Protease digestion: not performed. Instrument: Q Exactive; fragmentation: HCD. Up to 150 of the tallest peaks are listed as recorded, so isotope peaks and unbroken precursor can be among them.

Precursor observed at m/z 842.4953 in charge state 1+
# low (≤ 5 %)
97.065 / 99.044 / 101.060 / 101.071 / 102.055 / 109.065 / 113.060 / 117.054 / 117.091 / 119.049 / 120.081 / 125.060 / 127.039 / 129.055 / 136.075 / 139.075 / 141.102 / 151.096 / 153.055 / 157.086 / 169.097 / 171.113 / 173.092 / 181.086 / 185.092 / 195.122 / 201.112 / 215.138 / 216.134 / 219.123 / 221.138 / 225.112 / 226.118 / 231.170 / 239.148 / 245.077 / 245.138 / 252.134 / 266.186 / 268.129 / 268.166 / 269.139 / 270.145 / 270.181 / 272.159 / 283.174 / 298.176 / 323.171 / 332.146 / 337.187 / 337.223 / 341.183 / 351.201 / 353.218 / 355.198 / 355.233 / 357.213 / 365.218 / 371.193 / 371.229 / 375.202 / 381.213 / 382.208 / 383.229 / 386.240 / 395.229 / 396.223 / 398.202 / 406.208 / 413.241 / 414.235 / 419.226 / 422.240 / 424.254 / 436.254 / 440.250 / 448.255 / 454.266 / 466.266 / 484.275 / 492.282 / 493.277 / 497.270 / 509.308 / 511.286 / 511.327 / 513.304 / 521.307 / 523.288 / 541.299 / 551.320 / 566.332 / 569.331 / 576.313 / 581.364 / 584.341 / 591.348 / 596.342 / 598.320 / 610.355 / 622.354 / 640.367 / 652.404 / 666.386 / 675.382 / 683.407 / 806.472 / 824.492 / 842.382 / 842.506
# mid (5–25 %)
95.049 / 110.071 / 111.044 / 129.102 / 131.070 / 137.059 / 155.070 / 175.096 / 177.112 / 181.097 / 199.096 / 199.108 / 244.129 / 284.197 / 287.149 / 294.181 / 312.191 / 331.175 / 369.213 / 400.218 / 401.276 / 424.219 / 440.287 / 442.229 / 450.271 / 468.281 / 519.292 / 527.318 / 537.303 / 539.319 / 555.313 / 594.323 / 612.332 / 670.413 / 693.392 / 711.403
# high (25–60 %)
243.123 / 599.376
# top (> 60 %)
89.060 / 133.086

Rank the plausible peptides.
TAAPTIGVL
Estimated confidence: 99%

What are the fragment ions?
599.376 is y6, 468.281 is PTIGV internal, 537.303 is b6-H2O, 369.213 is PTIG internal, 294.181 is PTI-H2O internal, 424.219 is b5-H2O, 312.191 is PTI internal, 555.313 is b6, 711.403 is b8, 594.323 is b7-H2O, 693.392 is b8-H2O, 612.332 is b7, 670.413 is y7, 442.229 is b5, 527.318 is a6, 401.276 is y4, 683.407 is a8, 270.181 is y3-H2O, 252.134 is APT-H2O internal, 270.145 is APT internal, 581.364 is y6-H2O, 341.183 is b4, 173.092 is b2, 216.134 is a3, 584.341 is a7, 383.229 is APTI internal, 323.171 is b4-H2O, 231.170 is y2, 414.235 is a5, 371.229 is TIGV internal, 272.159 is TIG internal, 652.404 is y7-H2O, 824.492 is p-H2O